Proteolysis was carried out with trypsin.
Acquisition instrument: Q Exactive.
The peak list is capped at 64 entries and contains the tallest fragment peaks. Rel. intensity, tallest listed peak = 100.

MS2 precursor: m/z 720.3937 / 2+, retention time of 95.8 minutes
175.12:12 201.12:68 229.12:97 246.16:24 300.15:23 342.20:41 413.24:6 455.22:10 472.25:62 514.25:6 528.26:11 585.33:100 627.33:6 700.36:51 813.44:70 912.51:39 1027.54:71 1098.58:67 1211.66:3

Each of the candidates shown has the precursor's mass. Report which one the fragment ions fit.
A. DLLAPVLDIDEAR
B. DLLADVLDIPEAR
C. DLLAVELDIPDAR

Answer: B (DLLADVLDIPEAR).

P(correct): 0.99
Peak labels: y1 at 175.12; a2 at 201.12; b2 at 229.12; y2 at 246.16; internal LAD at 300.15; b3 at 342.20; b4 at 413.24; y4-NH3 at 455.22; y4 at 472.25; b5 at 528.26; y5 at 585.33; b6 at 627.33; y6 at 700.36; y7 at 813.44; y8 at 912.51; y9 at 1027.54; y10 at 1098.58; y11 at 1211.66